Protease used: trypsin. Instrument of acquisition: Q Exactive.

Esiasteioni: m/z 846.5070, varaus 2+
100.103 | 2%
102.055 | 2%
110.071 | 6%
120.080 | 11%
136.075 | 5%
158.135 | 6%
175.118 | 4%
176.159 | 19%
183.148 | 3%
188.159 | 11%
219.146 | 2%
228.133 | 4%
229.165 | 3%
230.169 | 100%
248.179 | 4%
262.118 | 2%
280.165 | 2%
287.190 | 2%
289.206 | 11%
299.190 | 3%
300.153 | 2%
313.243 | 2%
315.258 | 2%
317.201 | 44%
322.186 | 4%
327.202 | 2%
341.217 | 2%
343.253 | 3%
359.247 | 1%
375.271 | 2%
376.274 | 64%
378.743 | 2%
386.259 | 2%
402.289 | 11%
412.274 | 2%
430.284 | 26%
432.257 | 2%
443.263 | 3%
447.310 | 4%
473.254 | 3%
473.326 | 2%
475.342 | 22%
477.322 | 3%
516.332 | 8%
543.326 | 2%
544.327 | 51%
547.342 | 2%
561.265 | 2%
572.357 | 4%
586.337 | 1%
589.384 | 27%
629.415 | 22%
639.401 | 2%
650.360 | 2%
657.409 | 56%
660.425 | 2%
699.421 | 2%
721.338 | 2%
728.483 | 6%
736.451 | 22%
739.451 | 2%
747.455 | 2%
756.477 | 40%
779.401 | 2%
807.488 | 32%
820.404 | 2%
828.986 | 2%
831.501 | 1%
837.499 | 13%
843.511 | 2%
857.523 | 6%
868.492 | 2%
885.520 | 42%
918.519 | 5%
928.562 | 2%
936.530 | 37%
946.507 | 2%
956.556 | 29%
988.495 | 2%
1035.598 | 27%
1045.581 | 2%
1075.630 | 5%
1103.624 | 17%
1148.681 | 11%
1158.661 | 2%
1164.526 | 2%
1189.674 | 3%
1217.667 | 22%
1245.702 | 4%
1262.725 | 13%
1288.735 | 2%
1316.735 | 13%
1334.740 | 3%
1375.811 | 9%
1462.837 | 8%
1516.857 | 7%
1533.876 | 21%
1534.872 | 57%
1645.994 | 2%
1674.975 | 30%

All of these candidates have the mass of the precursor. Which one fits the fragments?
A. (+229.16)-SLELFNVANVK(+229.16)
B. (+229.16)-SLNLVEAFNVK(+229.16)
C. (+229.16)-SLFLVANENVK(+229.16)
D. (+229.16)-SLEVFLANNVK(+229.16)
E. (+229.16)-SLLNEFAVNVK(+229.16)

Selected: B, (+229.16)-SLNLVEAFNVK(+229.16). The matched b and y ions number 11 for A, 20 for B, 10 for C, 10 for D and 12 for E.

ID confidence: very strong, 99%
Peak assignments: 102.055 (imm. E), 120.080 (imm. F), 228.133 (LN internal), 230.169 (tag ion), 262.118 (FN internal), 289.206 (a1), 300.153 (VEA internal), 317.201 (b1), 327.202 (NLV internal), 341.217 (LNL internal), 359.247 (y1-NH3), 376.274 (y1), 402.289 (a2), 412.274 (b2-H2O), 430.284 (b2), 475.342 (y2), 516.332 (a3), 544.327 (b3), 572.357 (y3-NH3), 589.384 (y3), 629.415 (a4), 639.401 (b4-H2O), 657.409 (b4), 728.483 (a5), 736.451 (y4), 739.451 (b5-NH3), 756.477 (b5), 807.488 (y5), 837.499 (precursor-H2O++), 857.523 (a6), 868.492 (b6-NH3), 885.520 (b6), 918.519 (y6-H2O), 928.562 (a7), 936.530 (y6), 956.556 (b7), 1035.598 (y7), 1075.630 (a8), 1103.624 (b8), 1148.681 (y8), 1189.674 (a9), 1217.667 (b9), 1245.702 (y9-NH3), 1262.725 (y9), 1288.735 (a10), 1316.735 (b10), 1375.811 (y10)